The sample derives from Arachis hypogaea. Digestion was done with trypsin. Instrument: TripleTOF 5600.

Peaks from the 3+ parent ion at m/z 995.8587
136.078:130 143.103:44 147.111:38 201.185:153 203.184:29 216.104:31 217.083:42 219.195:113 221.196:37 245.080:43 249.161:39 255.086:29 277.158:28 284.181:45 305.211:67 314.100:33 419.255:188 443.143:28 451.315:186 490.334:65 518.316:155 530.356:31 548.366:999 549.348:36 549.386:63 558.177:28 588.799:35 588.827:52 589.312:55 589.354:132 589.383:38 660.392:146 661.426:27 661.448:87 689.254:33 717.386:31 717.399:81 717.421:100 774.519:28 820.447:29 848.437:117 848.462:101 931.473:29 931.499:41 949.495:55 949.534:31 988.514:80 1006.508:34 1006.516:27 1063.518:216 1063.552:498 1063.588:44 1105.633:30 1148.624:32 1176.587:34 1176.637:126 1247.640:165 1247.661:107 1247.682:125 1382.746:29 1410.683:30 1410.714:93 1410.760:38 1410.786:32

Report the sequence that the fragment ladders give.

Neutral mass 2984.554 Da (precursor m/z 995.8587, 3+).

y-ion series, C-terminus onward, starting at 19.018 (water plus a proton):
y1 451.315: +432.297 = K(+304.21)
y2 548.366: +97.051 = P
y3 661.448: +113.082 = L/I
y4 774.519: +113.071 = L/I
y? 1105.633: +331.114 = a gap, left open
The whole peptide (MH+) lies 1879.93 above the last y ion, matching a gap, left open

The b-ion series, read from the N-terminus, with a start of 1.007 (one proton):
b1 419.255: +418.248 = N with the terminal +304.21
b2 518.316: +99.061 = V
b3 589.354: +71.038 = A
b4 660.392: +71.038 = A
b5 717.421: +57.029 = G
b6 848.462: +131.041 = M
b7 949.495: +101.033 = T
b8 1006.516: +57.021 = G
b9 1063.552: +57.036 = G
b10 1176.637: +113.085 = L/I
b11 1247.682: +71.045 = A

The complement of y 1105.633 lies 633.25 from b 1247.682: a gap, left open

Result: [+304.2054]-NVAAGMTGGLA[633.25][331.114]LLPK[+304.2054], incomplete where a mass is shown. I and L are not distinguished.

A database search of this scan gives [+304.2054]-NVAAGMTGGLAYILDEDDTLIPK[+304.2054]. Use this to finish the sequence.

The gap of 633.25 is YILDE, calculated 633.301.
The gap of 331.114 is DDT, calculated 331.102.
Calculated mass 2984.599 Da; observed 2984.554 Da.

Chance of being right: 0.99
Matched peaks:
mz,ion
451.315,y1
548.366,y2
661.448,y3
774.519,y4
1105.633,y7
419.255,b1
518.316,b2
589.354,b3
660.392,b4
717.421,b5
848.462,b6
949.495,b7
1006.516,b8
1063.552,b9
1176.637,b10
1247.682,b11
1410.714,b12
530.356,y2-H2O
931.499,b7-H2O
988.514,b8-H2O
490.334,a2
1148.624,a10
217.083,int(DT)
136.078,imm(Y)
305.211,whole tag